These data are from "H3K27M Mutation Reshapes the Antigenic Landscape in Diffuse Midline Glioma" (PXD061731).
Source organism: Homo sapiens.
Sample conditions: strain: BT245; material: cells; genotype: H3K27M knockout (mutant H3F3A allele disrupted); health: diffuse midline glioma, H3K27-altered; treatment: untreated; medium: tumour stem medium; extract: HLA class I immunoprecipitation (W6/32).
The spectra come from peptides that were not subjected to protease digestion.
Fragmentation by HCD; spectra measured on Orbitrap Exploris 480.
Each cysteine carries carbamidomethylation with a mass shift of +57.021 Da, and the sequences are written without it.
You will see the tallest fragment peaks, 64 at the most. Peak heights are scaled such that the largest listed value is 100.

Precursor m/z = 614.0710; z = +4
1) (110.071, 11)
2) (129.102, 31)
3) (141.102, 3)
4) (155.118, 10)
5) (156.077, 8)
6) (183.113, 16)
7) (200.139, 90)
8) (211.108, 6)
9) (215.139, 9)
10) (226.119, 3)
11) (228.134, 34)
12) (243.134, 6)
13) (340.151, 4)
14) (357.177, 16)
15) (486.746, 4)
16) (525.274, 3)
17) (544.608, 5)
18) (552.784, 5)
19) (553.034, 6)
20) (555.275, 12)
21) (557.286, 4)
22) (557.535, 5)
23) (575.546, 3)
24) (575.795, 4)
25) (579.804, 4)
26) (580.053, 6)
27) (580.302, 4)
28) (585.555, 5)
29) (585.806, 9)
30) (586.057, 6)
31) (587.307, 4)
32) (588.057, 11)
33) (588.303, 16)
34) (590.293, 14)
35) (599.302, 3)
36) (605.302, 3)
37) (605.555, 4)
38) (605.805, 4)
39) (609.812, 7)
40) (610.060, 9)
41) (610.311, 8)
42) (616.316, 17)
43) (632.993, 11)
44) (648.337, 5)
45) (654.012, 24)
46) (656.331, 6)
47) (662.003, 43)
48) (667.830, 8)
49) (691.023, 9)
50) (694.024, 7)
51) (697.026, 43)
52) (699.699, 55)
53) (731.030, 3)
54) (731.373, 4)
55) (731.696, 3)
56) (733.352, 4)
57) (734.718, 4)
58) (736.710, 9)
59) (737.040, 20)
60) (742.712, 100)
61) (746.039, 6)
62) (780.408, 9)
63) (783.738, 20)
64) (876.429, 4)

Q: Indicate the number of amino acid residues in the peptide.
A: The peptide has 21 residues.

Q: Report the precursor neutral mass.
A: The value is 2452.255 Da, the product of (m/z − 1.00728) and 4.

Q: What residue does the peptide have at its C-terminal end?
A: That is histidine (H).

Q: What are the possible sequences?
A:
- NLELSKFRMPQPSSGRESPRH: almost certain

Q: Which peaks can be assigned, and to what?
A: 742.712 y19^3+; 200.139 a2; 699.699 y18^3+; 662.003 y17^3+; 228.134 b2; 357.177 b3; 590.293 y15^3+; 555.275 y10^2+; 110.071 H immonium; 632.993 y16^3+; 780.408 y20^3+; 585.806 y20^4+ isotope; 610.060 p-NH3^4+ isotope; 215.139 internal LE-CO; 610.311 p-NH3^4+ 2nd isotope; 156.077 y1; 667.830 y12^2+; 609.812 p-NH3^4+; 211.108 b2-NH3; 243.134 internal LE; 586.057 y20^4+ 2nd isotope; 585.555 y20^4+; 557.535 y19^4+ isotope; 557.286 y19^4+; 340.151 b3-NH3; 733.352 y13^2+; 876.429 y15-NH3^2+; 226.119 internal PQ